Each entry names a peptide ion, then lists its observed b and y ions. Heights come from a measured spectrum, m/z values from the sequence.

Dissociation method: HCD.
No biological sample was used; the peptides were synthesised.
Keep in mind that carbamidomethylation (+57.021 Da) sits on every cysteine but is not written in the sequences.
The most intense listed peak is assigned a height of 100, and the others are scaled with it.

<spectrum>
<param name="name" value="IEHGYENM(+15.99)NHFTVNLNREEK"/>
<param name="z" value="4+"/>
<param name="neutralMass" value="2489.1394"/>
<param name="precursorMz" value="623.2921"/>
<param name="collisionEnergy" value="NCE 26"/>
<mz_values>147.1128 243.1339 276.1554 380.1928 394.7167 405.1980 437.2143 451.7382 462.9090 495.7029 497.2104 500.9233 551.7962 587.9494 600.2776 621.2538 625.3304 630.9636 675.3420 685.3181 693.8599 695.9902 704.3252 739.0043 745.3119 750.0115 782.0186 793.0257 794.8461 824.3990 851.8676 881.4205 902.4690 945.9418 1027.4734 1055.9841</mz_values>
<intensity_values>17 31 32 35 2 2 6 6 7 3 2 3 7 10 3 9 27 8 11 14 9 5 64 46 14 100 20 6 4 3 8 6 5 6 3 3</intensity_values>
<assignment>"y1" "b2" "y2" "b3" "y6++" "y3" "b4" "y7++" "y11+++" "b8++" "b12+++" "y12+++" "y9++" "y14+++" "b5" "b10++" "y10++" "y15+++" "y5" "y16+++" "y11++" "b17+++" "y17+++" "b18+++" "b12++" "y18+++" "b19+++" "y19+++" "b13++" "y13++" "b14++" "y14++" "y7" "y15++" "y16++" "y17++"</assignment>
</spectrum>

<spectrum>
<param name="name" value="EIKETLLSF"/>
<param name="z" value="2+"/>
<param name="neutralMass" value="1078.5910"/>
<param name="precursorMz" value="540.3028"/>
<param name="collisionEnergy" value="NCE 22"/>
<mz_values>166.0863 243.1339 253.1183 357.7053 366.2024 371.2289 414.2473 457.7633 479.2864 500.2715 601.3192 709.3767 714.4033 827.4873 837.4716 914.5193</mz_values>
<intensity_values>42 3 100 1 8 1 3 8 1 1 2 1 12 33 11 16</intensity_values>
<assignment>"y1" "b2" "y2" "b6++" "y3" "b3" "b7++" "b8++" "y4" "b4" "b5" "y6" "b6" "b7" "y7" "b8"</assignment>
</spectrum>

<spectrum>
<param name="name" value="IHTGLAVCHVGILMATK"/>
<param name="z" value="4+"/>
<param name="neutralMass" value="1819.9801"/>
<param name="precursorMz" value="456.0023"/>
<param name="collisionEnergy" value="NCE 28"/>
<mz_values>147.1128 248.1605 251.1503 282.1647 319.1976 352.1979 409.2194 410.2229 450.2381 485.2811 495.2529 522.3035 544.7871 563.3221 565.2964 573.2979 593.3406 614.8307 629.8399 650.3492 686.3819 733.4277 832.4961 969.5550</mz_values>
<intensity_values>30 39 51 4 64 12 28 10 100 16 9 47 18 27 76 76 34 33 49 25 9 29 19 10</intensity_values>
<assignment>"y1" "y2" "b2" "y5++" "y3" "b3" "b4" "y11+++" "y4" "y9++" "b9++" "b5" "b10++" "y5" "y10++" "b11++" "b6" "y11++" "b12++" "y12++" "b13++" "y7" "y8" "y9"</assignment>
</spectrum>

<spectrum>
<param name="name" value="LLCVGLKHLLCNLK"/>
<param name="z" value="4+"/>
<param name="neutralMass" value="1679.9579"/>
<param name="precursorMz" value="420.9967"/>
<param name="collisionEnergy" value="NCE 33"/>
<mz_values>147.1128 227.1754 260.1969 307.8495 324.1809 374.2398 380.7229 387.2061 399.2375 432.2603 449.2524 461.2706 474.5967 485.6039 486.2745 512.2914 513.2999 517.8126 523.2985 534.2704 543.2960 569.8419 574.3546 598.3526 647.3545 647.8868 654.3699 711.3914 727.9022 760.4386 897.4975 921.5339 1025.5924 1034.6179 1138.6765 1195.6980</mz_values>
<intensity_values>37 16 20 1 2 22 2 10 3 3 45 11 1 22 9 1 26 4 10 62 2 9 1 100 65 88 1 1 67 47 58 9 10 1 1 7</intensity_values>
<assignment>"y1" "b2" "y2" "b8+++" "y5++" "y3" "y6++" "b3" "y10+++" "y11+++" "y7++" "b8++" "b12+++" "y12+++" "b4" "b13+++" "y8++" "b9++" "y13+++" "y4" "b5" "y9++" "b10++" "y10++" "y5" "y11++" "b11++" "b12++" "y12++" "y6" "y7" "b8" "y8" "b9" "y9" "y10"</assignment>
</spectrum>

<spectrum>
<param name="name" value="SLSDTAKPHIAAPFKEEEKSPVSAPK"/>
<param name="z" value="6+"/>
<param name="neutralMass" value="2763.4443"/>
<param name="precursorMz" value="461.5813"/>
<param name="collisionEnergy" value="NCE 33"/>
<mz_values>147.1128 201.1234 244.1656 251.1552 288.1554 299.6816 315.2027 343.1976 398.2155 402.2347 403.1823 407.2451 443.5734 469.2405 471.7664 492.5962 501.3031 524.9471 525.7825 536.2877 548.6262 561.3011 572.3052 596.8196 598.3559 600.8090 608.3160 609.9999 645.3461 651.3302 655.6862 664.8564 685.3879 688.0371 730.7354 754.4145 786.9171 788.0970 788.4129 813.4828 822.4356 826.4393 857.9542 914.4962 942.5255 976.4916 1031.5520 1071.5681 1200.6107</mz_values>
<intensity_values>15 28 100 3 2 30 13 6 1 51 1 2 1 4 2 1 15 12 2 6 2 2 4 3 27 5 1 2 3 5 3 5 12 4 1 2 11 1 4 3 4 1 6 3 2 2 2 2 3</intensity_values>
<assignment>"y1" "b2" "y2" "y5++" "b3" "y6++" "y3" "y7++" "b12+++" "y4" "b4" "y8++" "y12+++" "b9++" "y9++" "y13+++" "y5" "y14+++" "b10++" "y10++" "y15+++" "b11++" "y16+++" "b12++" "y6" "y11++" "b17+++" "y17+++" "b13++" "b18+++" "y18+++" "y12++" "y7" "y19+++" "y20+++" "y21+++" "y14++" "y22+++" "b22+++" "y8" "y15++" "y23+++" "y16++" "y17++" "y9" "b18++" "y19++" "y10" "y11"</assignment>
</spectrum>

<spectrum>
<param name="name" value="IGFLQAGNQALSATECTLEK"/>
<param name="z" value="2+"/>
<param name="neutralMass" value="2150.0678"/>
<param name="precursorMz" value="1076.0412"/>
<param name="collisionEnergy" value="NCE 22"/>
<mz_values>147.1128 276.1554 318.1812 389.2395 431.2653 490.2871 559.3239 630.3610 650.3178 687.3824 779.3604 801.4254 860.9122 880.4081 917.4542 929.4839 951.4452 990.9884 1000.5211 1019.4991 1038.4772 1113.6051 1151.5613 1200.6372 1222.5984 1271.6743 1350.6570 1464.6998 1521.7213 1592.7584 1720.8170</mz_values>
<intensity_values>8 17 21 9 19 11 46 43 26 15 25 11 26 44 30 32 33 12 28 16 100 44 55 13 45 17 24 17 62 63 10</intensity_values>
<assignment>"y1" "y2" "b3" "y3" "b4" "y4" "b5" "b6" "y5" "b7" "y6" "b8" "y16++" "y7" "y17++" "b9" "y8" "y18++" "b10" "y19++" "y9" "b11" "y10" "b12" "y11" "b13" "y12" "y13" "y14" "y15" "y16"</assignment>
</spectrum>

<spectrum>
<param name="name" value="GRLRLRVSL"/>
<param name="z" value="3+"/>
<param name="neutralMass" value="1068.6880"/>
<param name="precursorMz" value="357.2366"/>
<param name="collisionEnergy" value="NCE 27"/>
<mz_values>132.1019 214.1299 219.1339 242.1611 298.7032 372.2480 376.7538 426.2879 428.7900 474.3035 587.3875</mz_values>
<intensity_values>100 17 52 28 9 30 17 9 85 14 36</intensity_values>
<assignment>"y1" "b2" "y2" "b4++" "b5++" "y6++" "b6++" "b7++" "y7++" "y4" "y5"</assignment>
</spectrum>

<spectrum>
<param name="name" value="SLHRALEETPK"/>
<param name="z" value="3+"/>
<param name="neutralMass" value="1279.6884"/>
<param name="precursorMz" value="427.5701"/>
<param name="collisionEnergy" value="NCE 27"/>
<mz_values>147.1128 201.1234 244.1656 247.6453 283.1639 338.1823 339.7059 345.2133 358.6949 394.2134 404.2272 468.7485 472.2640 474.2558 494.2834 519.2723 540.7935 565.3205 567.7988 597.3355 603.2985 678.4045 716.3825 787.4196 807.4471 936.4897 1037.5375</mz_values>
<intensity_values>5 8 20 4 4 2 4 4 1 1 6 10 11 3 1 11 100 2 1 4 5 1 1 1 1 2 1</intensity_values>
<assignment>"y1" "b2" "y2" "b4++" "b5++" "b3" "b6++" "y3" "y6++" "y7++" "b7++" "b8++" "y8++" "y4" "b4" "b9++" "y9++" "b5" "b10++" "y10++" "y5" "b6" "y6" "y7" "b7" "b8" "b9"</assignment>
</spectrum>